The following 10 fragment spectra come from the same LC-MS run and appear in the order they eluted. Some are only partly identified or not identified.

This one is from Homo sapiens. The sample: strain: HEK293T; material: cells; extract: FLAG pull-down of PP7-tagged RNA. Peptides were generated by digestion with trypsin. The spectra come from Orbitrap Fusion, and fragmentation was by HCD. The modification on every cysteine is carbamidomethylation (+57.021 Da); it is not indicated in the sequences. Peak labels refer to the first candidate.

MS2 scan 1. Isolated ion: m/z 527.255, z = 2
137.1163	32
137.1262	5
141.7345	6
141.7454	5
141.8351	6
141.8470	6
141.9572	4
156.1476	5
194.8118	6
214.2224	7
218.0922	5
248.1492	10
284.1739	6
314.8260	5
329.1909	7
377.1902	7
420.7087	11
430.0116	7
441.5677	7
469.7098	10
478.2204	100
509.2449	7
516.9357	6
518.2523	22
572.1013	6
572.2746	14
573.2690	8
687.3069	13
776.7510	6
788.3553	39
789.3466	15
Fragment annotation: 137.1163 = y1-H2O+, 248.1492 = b2-H2O+, 329.1909 = y3+, 518.2523 = precursor-H2O++, 572.2746 = y6+, 687.3069 = y7+, 788.3553 = y8+
Best hit: EK[+8.0142]TDGGESSK[+8.0142] [probable]
Cleavages seen: 4 of 9; Species: Homo sapiens

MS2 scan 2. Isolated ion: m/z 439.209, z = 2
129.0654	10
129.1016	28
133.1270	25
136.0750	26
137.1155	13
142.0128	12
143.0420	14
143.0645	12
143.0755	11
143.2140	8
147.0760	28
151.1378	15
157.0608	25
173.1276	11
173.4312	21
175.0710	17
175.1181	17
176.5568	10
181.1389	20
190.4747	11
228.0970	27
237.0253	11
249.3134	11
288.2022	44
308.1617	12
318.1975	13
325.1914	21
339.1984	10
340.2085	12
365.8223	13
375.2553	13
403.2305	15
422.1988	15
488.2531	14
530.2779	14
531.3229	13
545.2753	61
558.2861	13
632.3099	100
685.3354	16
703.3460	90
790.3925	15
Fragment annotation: 136.0750 = immonium Y, 147.0760 = a2+, 157.0608 = b2-H2O+, 175.0710 = b2+, 181.1389 = y1+, 228.0970 = b3-H2O+, 308.1617 = y3-NH3+, 325.1914 = y3+, 488.2531 = y4+, 545.2753 = y5+, 632.3099 = y6+, 685.3354 = y7-H2O+, 703.3460 = y7+
Best hit: SSASGYGSR[+6.0201] [confident]
Cleavages seen: 6 of 8; Species: Homo sapiens

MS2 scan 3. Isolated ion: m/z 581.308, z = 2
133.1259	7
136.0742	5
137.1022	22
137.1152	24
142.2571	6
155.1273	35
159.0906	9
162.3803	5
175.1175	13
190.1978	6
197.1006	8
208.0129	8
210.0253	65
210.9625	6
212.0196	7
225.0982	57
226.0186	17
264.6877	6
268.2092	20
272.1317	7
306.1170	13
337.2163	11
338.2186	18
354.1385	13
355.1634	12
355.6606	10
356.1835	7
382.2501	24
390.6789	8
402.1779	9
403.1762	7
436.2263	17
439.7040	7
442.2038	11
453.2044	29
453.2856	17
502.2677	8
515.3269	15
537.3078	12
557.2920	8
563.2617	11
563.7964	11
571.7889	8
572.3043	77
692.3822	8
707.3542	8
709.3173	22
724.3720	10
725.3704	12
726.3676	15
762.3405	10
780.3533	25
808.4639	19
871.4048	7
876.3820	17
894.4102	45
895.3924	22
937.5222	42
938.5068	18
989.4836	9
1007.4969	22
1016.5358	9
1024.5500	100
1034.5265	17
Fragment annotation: 137.1152 = y1-H2O+, 155.1273 = y1+, 197.1006 = a2+, 225.0982 = b2+, 268.2092 = y2+, 354.1385 = b3+, 355.1634 = b6++, 382.2501 = y3+, 390.6789 = b7++, 442.2038 = internal QQAN, 453.2044 = b4+, 453.2856 = y4+, 563.2617 = b5-H2O+, 572.3043 = precursor-H2O++, 692.3822 = y6-NH3+, 709.3173 = b6+, 762.3405 = b7-H2O+, 780.3533 = b7+, 808.4639 = y7+, 876.3820 = b8-H2O+, 894.4102 = b8+, 937.5222 = y8+, 989.4836 = b9-H2O+, 1007.4969 = b9+, 1024.5500 = y9+
Best hit: HSEVQQANLK[+8.0142] [confident]
Cleavages seen: 8 of 9; Species: Homo sapiens

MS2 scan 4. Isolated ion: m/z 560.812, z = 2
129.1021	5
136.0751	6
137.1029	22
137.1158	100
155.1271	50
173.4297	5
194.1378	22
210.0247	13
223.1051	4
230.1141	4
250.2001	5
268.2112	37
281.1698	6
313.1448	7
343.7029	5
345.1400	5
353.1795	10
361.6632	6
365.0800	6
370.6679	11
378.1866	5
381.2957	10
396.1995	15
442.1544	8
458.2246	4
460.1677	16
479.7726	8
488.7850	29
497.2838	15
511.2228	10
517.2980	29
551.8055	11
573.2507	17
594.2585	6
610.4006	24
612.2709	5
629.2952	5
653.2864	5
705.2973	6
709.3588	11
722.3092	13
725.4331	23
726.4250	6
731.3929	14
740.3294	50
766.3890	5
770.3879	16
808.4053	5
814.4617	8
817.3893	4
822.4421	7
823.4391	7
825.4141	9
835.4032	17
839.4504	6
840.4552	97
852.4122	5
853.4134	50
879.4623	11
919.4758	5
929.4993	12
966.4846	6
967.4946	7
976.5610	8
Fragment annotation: 137.1158 = y1-H2O+, 155.1271 = y1+, 194.1378 = internal GK[+8.0142], 230.1141 = internal TQ, 250.2001 = y2-H2O+, 268.2112 = y2+, 281.1698 = b3+, 345.1400 = internal DTQ, 361.6632 = b7-H2O++, 370.6679 = b7++, 378.1866 = b4-H2O+, 381.2957 = y3+, 396.1995 = b4+, 458.2246 = internal DTQI, 460.1677 = internal DDTQ, 488.7850 = y8++, 511.2228 = b5+, 517.2980 = y9++, 551.8055 = precursor-H2O++, 594.2585 = b6-H2O+, 610.4006 = y5+, 612.2709 = b6+, 725.4331 = y6+, 740.3294 = b7+, 822.4421 = y7-H2O+, 823.4391 = y7-H2O+ 13C, 825.4141 = a8+, 835.4032 = b8-H2O+, 840.4552 = y7+, 853.4134 = b8+, 976.5610 = y8+
Best hit: SGK[+8.0142]DDTQIIK[+8.0142] [confident]
Cleavages seen: 9 of 9; Species: Homo sapiens

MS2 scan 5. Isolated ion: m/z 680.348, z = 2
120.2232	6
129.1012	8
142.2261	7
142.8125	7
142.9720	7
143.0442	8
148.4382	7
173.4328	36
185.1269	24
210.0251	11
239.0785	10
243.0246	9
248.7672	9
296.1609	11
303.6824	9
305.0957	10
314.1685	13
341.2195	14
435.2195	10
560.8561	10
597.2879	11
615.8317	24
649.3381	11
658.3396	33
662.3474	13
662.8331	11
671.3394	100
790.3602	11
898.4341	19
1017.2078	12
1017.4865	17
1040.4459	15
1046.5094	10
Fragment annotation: 185.1269 = y1+, 296.1609 = b2+, 314.1685 = y2+, 615.8317 = y9++, 671.3394 = precursor-H2O++, 898.4341 = y7+, 1046.5094 = b8+
Best hit: ER[+10.0083]R[+10.0083]PTWAEER[+10.0083] [confident]
Cleavages seen: 5 of 9; Species: Homo sapiens

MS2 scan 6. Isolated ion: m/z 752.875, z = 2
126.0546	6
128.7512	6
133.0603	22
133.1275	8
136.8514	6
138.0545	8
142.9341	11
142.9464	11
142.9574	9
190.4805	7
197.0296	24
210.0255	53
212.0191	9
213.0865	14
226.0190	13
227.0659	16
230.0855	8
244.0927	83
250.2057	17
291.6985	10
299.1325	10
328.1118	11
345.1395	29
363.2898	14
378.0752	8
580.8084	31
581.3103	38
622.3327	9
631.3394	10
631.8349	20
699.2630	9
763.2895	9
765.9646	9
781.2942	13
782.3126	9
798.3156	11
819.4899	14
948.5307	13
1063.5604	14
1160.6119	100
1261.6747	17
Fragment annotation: 133.1275 = y1-H2O+, 213.0865 = internal PD, 227.0659 = b2-NH3+, 244.0927 = b2+, 250.2057 = y2+, 328.1118 = b3-NH3+, 345.1395 = b3+, 363.2898 = y3+, 580.8084 = y10++, 581.3103 = y10++ 13C, 622.3327 = y11-H2O++, 631.3394 = y11++, 699.2630 = internal PDENDQ, 819.4899 = y7+, 948.5307 = y8+, 1063.5604 = y9+, 1160.6119 = y10+, 1261.6747 = y11+
Best hit: DQTPDENDQVIVK[+4.0251] [confident]
Cleavages seen: 7 of 12; Species: Homo sapiens

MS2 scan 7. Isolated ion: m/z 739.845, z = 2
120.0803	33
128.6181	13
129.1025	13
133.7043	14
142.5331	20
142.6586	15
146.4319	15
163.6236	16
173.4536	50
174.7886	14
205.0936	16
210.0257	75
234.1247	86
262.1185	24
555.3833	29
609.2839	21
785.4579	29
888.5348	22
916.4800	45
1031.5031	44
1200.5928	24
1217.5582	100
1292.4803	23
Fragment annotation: 120.0803 = immonium F, 234.1247 = a2+, 262.1185 = b2+, 555.3833 = y4+, 609.2839 = y10++, 916.4800 = y7+, 1031.5031 = y8+, 1217.5582 = y10+
Best hit: NFGEDMDDER[+6.0201]LK[+4.0251] [likely]

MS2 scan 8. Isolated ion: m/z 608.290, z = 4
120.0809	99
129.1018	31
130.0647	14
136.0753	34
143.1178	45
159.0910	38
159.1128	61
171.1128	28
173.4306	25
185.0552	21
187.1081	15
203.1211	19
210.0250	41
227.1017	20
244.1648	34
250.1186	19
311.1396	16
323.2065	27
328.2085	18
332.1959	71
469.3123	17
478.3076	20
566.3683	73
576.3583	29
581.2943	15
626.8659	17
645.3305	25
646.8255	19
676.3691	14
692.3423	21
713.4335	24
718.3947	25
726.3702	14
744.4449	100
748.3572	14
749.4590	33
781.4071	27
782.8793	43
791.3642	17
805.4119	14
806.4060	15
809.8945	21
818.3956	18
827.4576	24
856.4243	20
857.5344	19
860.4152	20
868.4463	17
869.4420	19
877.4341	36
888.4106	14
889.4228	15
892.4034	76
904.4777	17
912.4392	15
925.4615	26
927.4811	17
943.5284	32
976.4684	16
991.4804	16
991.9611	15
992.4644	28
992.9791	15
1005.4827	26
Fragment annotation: 120.0809 = immonium F, 136.0753 = immonium Y, 143.1178 = a2+, 171.1128 = b2+, 332.1959 = y2+, 791.3642 = y6+, 868.4463 = y14++, 892.4034 = y7+, 991.9611 = y16++, 992.4644 = b17++, 1005.4827 = y8+
Best hit: VANYCSTHLLEHITTNEDFR[+10.0083] [probable]
Cleavages seen: 8 of 19; Species: Homo sapiens

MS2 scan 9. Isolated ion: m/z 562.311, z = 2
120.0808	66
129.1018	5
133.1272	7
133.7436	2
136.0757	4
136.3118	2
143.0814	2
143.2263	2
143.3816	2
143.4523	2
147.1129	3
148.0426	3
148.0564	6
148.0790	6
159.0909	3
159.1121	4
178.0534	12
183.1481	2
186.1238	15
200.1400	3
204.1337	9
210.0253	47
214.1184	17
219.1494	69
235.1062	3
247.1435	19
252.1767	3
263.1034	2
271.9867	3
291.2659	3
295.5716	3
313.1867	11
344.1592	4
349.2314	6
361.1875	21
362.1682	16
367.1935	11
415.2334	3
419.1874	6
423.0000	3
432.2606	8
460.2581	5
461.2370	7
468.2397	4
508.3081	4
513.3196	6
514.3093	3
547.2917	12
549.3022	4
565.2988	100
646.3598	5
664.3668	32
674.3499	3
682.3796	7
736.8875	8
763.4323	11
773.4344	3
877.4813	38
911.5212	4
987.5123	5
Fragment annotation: 120.0808 = immonium F, 129.1018 = y1-H2O+, 147.1129 = y1+, 186.1238 = y2-H2O+, 204.1337 = y2+, 214.1184 = internal VN, 219.1494 = a2+, 247.1435 = b2+, 313.1867 = internal VNV, 344.1592 = b3-NH3+, 361.1875 = b3+, 362.1682 = internal P[+15.9949]TF, 432.2606 = a4+, 460.2581 = b4+, 461.2370 = internal VP[+15.9949]TF, 547.2917 = y5-H2O+, 565.2988 = y5+, 646.3598 = y6-H2O+, 664.3668 = y6+, 763.4323 = y7+, 773.4344 = b7+, 877.4813 = y8+
Best hit: FVNVVP[+15.9949]TFGK [unlikely]

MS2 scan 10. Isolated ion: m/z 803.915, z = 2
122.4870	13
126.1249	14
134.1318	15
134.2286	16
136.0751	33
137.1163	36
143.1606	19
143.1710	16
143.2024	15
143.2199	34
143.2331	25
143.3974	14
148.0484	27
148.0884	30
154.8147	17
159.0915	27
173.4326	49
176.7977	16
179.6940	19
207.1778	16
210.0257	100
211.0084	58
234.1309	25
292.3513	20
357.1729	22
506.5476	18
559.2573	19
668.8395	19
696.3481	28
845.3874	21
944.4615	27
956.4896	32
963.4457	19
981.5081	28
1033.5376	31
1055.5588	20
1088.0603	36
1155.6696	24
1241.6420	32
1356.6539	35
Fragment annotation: 136.0751 = immonium Y, 137.1163 = y1-H2O+, 159.0915 = immonium W, 234.1309 = b2-NH3+, 696.3481 = y5+, 956.4896 = y7+, 1055.5588 = y8+, 1241.6420 = y9+, 1356.6539 = y10+
Best hit: NK[+8.0142]DWVFINYTYK[+8.0142] [probable]
Cleavages seen: 5 of 11; Species: Homo sapiens